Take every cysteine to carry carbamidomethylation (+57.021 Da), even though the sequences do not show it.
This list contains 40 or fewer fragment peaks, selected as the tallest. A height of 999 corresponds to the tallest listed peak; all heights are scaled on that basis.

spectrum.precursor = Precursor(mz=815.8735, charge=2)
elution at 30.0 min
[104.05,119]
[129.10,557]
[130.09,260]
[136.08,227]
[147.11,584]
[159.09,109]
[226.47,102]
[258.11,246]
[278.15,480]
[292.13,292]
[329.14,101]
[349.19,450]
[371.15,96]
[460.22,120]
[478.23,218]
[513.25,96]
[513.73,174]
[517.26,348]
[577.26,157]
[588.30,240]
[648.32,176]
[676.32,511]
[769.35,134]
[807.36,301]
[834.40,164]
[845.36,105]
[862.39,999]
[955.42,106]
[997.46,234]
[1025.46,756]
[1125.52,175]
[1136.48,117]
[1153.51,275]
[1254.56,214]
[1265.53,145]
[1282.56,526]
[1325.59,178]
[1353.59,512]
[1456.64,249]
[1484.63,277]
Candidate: RNNQYWYQEAMK (0.99)
Theoretical neutral mass: 1629.7358 Da; Neutral mass: 1629.732 Da; Residues whose order the peaks leave open: R1-Q4
Fragment annotation:
[104.05,119] imm M
[129.10,557] y1-H2O+
[130.09,260] y1-NH3+
[136.08,227] imm Y
[147.11,584] y1+
[159.09,109] imm W
[226.47,102] ?
[258.11,246] QE internal
[278.15,480] y2+
[292.13,292] QY internal
[329.14,101] QEA internal
[349.19,450] y3+
[371.15,96] ?
[460.22,120] y4-H2O+
[478.23,218] y4+
[513.25,96] b4+
[513.73,174] ?
[517.26,348] ?
[577.26,157] b8++
[588.30,240] ?
[648.32,176] a5+
[676.32,511] b5+
[769.35,134] y6+
[807.36,301] precursor-NH3++
[834.40,164] ?
[845.36,105] b6-NH3+
[862.39,999] b6+
[955.42,106] y7+
[997.46,234] a7+
[1025.46,756] b7+
[1125.52,175] a8+
[1136.48,117] b8-NH3+
[1153.51,275] b8+
[1254.56,214] a9+
[1265.53,145] b9-NH3+
[1282.56,526] b9+
[1325.59,178] a10+
[1353.59,512] b10+
[1456.64,249] y11-H2O+
[1484.63,277] b11+

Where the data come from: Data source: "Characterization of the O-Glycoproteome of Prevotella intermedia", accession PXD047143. This one is from Prevotella intermedia ATCC 25611 = DSM 20706. The digestion used trypsin. Instrument: Orbitrap Fusion Lumos.